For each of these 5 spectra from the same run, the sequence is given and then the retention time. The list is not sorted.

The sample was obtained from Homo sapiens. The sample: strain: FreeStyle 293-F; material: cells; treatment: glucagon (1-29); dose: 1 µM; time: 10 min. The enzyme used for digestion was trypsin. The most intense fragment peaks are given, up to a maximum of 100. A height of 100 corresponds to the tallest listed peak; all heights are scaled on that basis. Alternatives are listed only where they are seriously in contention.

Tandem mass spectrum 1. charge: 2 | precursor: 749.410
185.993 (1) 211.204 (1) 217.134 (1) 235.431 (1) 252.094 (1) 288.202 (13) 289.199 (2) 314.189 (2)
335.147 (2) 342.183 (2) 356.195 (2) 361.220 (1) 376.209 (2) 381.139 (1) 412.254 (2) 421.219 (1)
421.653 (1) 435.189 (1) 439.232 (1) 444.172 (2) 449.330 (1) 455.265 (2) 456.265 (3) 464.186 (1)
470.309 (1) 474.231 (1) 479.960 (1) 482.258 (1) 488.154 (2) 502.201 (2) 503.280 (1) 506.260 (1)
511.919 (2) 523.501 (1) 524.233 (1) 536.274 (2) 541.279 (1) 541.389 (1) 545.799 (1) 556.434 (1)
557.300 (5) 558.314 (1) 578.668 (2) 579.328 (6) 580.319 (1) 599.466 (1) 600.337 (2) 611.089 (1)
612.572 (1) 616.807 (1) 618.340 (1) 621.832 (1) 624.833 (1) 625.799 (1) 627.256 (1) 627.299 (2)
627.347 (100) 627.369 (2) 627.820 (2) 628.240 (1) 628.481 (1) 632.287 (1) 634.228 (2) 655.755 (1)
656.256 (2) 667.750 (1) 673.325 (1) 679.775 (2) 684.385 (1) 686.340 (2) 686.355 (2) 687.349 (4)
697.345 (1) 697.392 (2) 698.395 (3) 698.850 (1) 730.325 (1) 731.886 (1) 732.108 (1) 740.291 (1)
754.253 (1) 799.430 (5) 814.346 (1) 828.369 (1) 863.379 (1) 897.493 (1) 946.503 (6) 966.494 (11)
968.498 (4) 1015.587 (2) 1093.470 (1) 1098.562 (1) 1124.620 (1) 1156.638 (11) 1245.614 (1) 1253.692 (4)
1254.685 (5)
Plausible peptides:
#1 MLPPLFLEPGDLR	0.99
Fragment assignments: 627.347 = y11^2+; 288.202 = y2; 1156.638 = y10; 946.503 = y8; 1254.685 = y11 isotope; 557.300 = y5; 799.430 = y7; 1253.692 = y11; 455.265 = internal-PPLF; 697.392 = internal-PPLFLE; 686.340 = y6; 600.337 = internal-PLFLE; 314.189 = a3; 342.183 = b3; 439.232 = b4; 421.219 = b4-18; 217.134 = a2; 618.340 = y11-18^2+
Elution time: 67.2 minutes

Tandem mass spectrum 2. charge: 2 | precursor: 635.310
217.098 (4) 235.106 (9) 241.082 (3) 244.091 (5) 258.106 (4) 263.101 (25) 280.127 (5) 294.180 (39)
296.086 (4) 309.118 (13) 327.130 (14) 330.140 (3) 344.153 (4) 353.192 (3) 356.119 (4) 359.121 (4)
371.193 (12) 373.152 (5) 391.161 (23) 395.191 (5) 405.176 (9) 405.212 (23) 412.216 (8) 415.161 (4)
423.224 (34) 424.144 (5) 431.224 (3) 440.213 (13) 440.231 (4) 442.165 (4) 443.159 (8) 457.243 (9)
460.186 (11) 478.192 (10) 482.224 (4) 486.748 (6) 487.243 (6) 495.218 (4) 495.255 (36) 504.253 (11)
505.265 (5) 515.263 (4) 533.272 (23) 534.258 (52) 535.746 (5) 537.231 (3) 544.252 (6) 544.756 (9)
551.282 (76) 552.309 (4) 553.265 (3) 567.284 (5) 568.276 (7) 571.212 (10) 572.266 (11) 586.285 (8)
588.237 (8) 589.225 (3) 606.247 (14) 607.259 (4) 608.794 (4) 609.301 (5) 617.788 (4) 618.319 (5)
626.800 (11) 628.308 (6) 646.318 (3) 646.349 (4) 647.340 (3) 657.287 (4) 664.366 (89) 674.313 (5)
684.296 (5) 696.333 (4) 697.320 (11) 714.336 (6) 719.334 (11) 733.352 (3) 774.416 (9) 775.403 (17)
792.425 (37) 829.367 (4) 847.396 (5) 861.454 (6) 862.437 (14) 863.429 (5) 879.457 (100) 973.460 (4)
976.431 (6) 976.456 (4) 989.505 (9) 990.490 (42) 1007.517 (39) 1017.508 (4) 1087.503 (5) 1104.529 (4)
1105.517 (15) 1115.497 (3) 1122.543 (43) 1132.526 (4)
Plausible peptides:
#1 FDQSQIQEFK	0.99
Fragment assignments: 879.457 = y7; 664.366 = y5; 551.282 = y4; 534.258 = y4-17; 1122.543 = y9; 990.490 = y8-17; 1007.517 = y8; 294.180 = y2; 792.425 = y6; 495.255 = y8-18^2+; 423.224 = y3; 263.101 = b2; 533.272 = y4-18; 391.161 = b3; 405.212 = y3-18; 775.403 = y6-17; 1105.517 = y9-17; 606.247 = b5; 862.437 = y7-17; 371.193 = internal-IQE; 460.186 = b4-18; 626.800 = p-17^2+; 719.334 = b6; 478.192 = b4; 235.106 = a2; 405.176 = internal-QEF; 457.243 = internal-QSQI; 774.416 = y6-18; 989.505 = y8-18; 588.237 = b5-18; 861.454 = y7-18; 976.431 = b8; 244.091 = internal-DQ; 847.396 = b7; 373.152 = b3-18; 646.349 = y5-18; 344.153 = internal-QSQ; 1104.529 = y9-18; 440.231 = y7^2+; 258.106 = internal-QE; 589.225 = b5-17; 647.340 = y5-17; 553.265 = y9-17^2+; 431.224 = y7-18^2+
Elution time: 37.1 minutes

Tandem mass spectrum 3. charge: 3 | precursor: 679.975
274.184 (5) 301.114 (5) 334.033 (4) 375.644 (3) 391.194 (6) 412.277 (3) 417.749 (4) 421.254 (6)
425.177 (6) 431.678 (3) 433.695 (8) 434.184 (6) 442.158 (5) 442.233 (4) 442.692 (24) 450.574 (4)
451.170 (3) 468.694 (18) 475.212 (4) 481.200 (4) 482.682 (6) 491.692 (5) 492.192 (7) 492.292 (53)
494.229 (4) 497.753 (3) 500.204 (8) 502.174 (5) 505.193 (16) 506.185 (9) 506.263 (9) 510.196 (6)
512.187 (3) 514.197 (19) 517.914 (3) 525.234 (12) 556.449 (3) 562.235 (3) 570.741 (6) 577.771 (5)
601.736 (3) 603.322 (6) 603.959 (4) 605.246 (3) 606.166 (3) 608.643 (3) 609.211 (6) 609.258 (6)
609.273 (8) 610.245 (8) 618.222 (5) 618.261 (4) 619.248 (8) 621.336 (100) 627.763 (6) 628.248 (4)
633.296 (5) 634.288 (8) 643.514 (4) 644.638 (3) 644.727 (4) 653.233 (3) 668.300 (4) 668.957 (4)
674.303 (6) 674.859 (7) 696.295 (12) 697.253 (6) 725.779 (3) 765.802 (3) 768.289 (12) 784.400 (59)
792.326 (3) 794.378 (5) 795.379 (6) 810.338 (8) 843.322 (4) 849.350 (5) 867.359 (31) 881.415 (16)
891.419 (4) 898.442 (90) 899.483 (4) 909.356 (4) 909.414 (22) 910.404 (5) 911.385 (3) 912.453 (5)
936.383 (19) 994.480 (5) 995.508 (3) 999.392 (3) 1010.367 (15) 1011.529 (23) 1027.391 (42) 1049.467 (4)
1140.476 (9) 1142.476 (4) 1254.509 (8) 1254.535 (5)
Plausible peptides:
#1 VAGHEDSNGC[Carbamidomethyl]INYEAFVR	0.99
Fragment assignments: 621.336 = y5; 898.442 = y7; 784.400 = y6; 492.292 = y4; 1027.391 = b10; 867.359 = b9; 1011.529 = y8; 514.197 = b10^2+; 505.193 = b10-18^2+; 881.415 = y7-17; 1010.367 = b10-17; 696.295 = b7; 506.263 = y8^2+; 1140.476 = b11; 619.248 = b12-17^2+; 810.338 = b8; 1254.509 = b12; 627.763 = b12^2+; 609.258 = b6; 674.303 = p-17^3+; 421.254 = y3; 434.184 = b9^2+; 570.741 = b11^2+; 603.322 = y5-18; 425.177 = b9-18^2+; 577.771 = y9-17^2+; 274.184 = y2; 849.350 = b9-18; 494.229 = b5; 668.300 = a7; 792.326 = b8-18; 497.753 = y8-17^2+; 562.235 = b11-17^2+; 999.392 = a10
Elution time: 41.4 minutes

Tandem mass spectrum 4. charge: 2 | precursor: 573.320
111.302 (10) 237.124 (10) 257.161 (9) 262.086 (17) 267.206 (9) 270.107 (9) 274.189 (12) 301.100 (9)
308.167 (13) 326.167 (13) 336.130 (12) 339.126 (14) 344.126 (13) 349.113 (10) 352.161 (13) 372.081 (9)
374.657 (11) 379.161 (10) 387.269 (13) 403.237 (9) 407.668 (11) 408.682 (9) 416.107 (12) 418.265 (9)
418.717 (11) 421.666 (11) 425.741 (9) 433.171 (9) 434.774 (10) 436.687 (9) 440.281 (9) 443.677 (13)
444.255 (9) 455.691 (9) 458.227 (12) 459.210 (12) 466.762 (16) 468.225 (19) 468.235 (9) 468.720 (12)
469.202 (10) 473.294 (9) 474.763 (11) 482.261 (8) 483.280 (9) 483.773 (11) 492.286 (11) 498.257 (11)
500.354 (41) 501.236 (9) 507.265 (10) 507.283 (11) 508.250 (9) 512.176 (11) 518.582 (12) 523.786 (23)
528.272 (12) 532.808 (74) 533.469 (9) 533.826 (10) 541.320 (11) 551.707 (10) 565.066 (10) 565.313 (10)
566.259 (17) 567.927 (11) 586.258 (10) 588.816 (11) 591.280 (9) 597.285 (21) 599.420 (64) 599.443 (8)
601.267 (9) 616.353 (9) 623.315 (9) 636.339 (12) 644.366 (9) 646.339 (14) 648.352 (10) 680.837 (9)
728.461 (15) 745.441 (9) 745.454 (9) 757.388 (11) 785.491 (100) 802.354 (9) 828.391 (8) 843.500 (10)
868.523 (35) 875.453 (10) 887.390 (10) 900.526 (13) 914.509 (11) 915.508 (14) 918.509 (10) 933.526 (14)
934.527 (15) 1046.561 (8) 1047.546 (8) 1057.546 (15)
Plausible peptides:
#1 VNM[Oxidation]GEVLLVR	0.99
Fragment assignments: 785.491 = y7; 599.420 = y5; 500.354 = y4; 868.523 = y8-64; 523.786 = y9^2+; 466.762 = y8^2+; 728.461 = y6; 387.269 = y3; 344.126 = b3-17; 274.189 = y2; 541.320 = p-64^2+; 914.509 = y8-18; 257.161 = y2-17; 433.171 = internal-M[Oxidation]GEV; 1046.561 = y9
Elution time: 37.9 minutes

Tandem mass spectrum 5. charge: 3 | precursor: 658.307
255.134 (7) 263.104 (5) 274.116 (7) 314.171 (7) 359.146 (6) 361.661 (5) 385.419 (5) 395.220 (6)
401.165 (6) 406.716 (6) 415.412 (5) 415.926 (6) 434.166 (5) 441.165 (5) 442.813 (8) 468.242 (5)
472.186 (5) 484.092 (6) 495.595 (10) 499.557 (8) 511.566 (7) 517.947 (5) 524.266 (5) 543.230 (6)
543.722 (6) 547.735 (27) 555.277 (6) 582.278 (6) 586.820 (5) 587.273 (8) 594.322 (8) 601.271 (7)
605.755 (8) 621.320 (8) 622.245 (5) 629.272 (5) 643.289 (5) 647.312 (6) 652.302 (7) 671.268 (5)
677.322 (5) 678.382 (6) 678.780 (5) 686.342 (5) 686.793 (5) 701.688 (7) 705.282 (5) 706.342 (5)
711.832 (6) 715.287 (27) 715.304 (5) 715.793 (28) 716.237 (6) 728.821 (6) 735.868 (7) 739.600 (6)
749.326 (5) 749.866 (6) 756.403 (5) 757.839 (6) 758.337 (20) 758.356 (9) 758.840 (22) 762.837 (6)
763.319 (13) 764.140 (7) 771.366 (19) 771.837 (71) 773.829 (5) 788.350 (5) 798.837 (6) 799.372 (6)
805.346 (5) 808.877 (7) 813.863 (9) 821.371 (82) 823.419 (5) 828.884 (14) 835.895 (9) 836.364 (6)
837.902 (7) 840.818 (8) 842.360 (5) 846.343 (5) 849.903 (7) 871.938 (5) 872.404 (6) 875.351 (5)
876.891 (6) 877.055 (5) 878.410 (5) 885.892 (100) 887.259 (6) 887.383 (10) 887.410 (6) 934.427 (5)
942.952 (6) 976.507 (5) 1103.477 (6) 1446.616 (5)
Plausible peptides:
#1 DDKPVNC[Carbamidomethyl]HQYDGLVELA	0.99
Fragment assignments: 885.892 = b15^2+; 821.371 = b14^2+; 771.837 = b13^2+; 715.793 = b12^2+ isotope; 715.287 = b12^2+; 547.735 = b9^2+; 763.319 = b13-17^2+; 314.171 = y3-18; 652.302 = p-18^3+; 555.277 = b5; 762.837 = b13-18^2+; 876.891 = b15-18^2+; 799.372 = y14-17^2+; 629.272 = b10^2+; 686.793 = b11^2+; 871.938 = y15^2+
Elution time: 46.1 minutes